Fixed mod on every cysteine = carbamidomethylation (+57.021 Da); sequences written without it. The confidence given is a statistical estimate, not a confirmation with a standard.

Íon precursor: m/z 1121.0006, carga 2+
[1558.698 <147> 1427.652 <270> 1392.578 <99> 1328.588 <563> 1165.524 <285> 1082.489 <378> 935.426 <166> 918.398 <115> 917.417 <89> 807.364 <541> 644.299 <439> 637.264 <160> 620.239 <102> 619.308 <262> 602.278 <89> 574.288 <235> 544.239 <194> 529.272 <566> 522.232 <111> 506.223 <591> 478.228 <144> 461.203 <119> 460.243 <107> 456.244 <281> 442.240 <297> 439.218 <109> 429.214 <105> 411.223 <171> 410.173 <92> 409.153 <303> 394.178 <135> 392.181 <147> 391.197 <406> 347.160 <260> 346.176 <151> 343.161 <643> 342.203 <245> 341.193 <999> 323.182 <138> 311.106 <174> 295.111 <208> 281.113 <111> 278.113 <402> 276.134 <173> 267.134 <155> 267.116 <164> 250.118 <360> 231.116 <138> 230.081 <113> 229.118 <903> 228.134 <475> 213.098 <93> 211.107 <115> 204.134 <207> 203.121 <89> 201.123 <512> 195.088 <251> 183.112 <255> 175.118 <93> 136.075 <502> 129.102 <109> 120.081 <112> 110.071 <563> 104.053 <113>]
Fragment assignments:
204.134,y(2) +GK
341.193,y(3) +H
442.240,y(4) +T
529.272,y(5) +S
644.299,y(6) +D
807.364,y(7) +Y
935.426,y(8) +Q
1082.489,y(9) +F
1392.578,y(11) +YM[Oxidation]
229.118,b(2) +ID
342.203,b(3) +L
456.244,b(4) +N
619.308,b(5) +Y
129.102,y(1)-H2O
323.182,y(3)-H2O
917.417,y(8)-H2O
918.398,y(8)-NH3
1165.524,y(10)-CH4SO
1328.588,y(11)-CH4SO
1427.652,y(12)-CH4SO
1558.698,y(13)-CH4SO
211.107,b(2)-H2O
439.218,b(4)-NH3
602.278,b(5)-NH3
201.123,a(2)
195.088,internal-HG
203.121,internal-MV-CO
228.134,internal-LN
231.116,internal-MV
250.118,internal-NY-CO
267.116,internal-YM-CO
276.134,internal-FQ
278.113,internal-NY
295.111,internal-YM
311.106,internal-YM[Oxidation]
343.161,internal-DLN
391.197,internal-LNY
394.178,internal-YMV
409.153,internal-NYM
410.173,internal-VYM[Oxidation]
506.223,internal-DLNY
104.053,immonium M
110.071,immonium H
120.081,immonium F
136.075,immonium Y
Proposed sequence: IDLNYMVYM[Oxidation]FQYDSTHGK
Estimated probability: 70%
Runners-up: IDLNYM[Oxidation]VYMFQYDSTHGK - 25%
The site of the modification is ambiguous.
Species: Homo sapiens | Observed mass: 2239.987 Da

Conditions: This sample is of Homo sapiens origin. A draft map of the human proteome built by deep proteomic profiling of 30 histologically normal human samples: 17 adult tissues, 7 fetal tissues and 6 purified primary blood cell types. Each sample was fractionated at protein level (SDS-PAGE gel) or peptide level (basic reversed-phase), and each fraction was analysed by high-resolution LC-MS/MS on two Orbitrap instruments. The sample: clinical group: histologically normal; time: adult; material: esophagus; extract: SDS-PAGE gel protein fractionation; method: gel fractionation, LTQ Orbitrap Velos; fraction: 06. The method of fragmentation was HCD.